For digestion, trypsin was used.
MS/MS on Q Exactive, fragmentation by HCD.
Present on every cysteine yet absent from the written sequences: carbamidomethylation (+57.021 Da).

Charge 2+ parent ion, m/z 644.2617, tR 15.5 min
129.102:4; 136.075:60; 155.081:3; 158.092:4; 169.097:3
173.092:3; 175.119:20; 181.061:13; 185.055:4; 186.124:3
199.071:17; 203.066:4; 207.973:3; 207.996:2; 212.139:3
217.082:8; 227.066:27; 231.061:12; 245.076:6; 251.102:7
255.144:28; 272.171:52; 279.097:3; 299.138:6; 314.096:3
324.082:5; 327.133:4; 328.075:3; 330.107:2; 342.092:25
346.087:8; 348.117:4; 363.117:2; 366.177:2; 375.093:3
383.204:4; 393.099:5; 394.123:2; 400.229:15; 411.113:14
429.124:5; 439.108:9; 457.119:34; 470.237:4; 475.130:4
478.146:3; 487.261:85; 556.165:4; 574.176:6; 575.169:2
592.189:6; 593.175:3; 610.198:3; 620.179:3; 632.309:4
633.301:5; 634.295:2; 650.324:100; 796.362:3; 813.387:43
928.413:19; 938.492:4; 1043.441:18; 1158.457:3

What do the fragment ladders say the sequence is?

Precursor record: m/z 644.2617 | charge 2+ | neutral mass 1286.509 Da.

With water plus a proton (19.018) as the starting point, the y ladder from the C-terminus reads:
y1 175.119: +156.101 = R
y2 272.171: +97.052 = P
y3 400.229: +128.058 = Q
y4 487.261: +87.032 = S
y5 650.324: +163.063 = Y
y6 813.387: +163.063 = Y
y7 928.413: +115.026 = D
y8 1043.441: +115.028 = D
y9 1158.457: +115.016 = D
Last y -> MH+ (whole peptide): 129.06 = E

b ladder (N-terminus first), start = proton (1.007):
b2 245.076: +244.069 = maybe D + E, or M(+15.99) + P; order not shown
b4 475.130: +230.054 = maybe D + D

Peptide matched to the spectrum: EDDDYYSQPR, computed mass 1286.505 Da.

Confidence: 99%
Fragment ions: 136.08 (Y immonium), 158.09 (y1-NH3), 175.12 (y1), 203.07 (DD-CO internal), 217.08 (a2), 227.07 (b2-H2O), 231.06 (DD internal), 245.08 (b2), 251.10 (YS internal), 255.14 (y2-NH3), 272.17 (y2), 279.10 (DY internal), 299.14 (YY-CO internal), 327.13 (YY internal), 342.09 (b3-H2O), 346.09 (DDD internal), 383.20 (y3-NH3), 394.12 (DDY internal), 400.23 (y3), 457.12 (b4-H2O), 470.24 (y4-NH3), 475.13 (b4), 487.26 (y4), 620.18 (b5-H2O), 632.31 (y5-H2O), 633.30 (y5-NH3), 650.32 (y5), 796.36 (y6-NH3), 813.39 (y6), 928.41 (y7), 1043.44 (y8), 1158.46 (y9)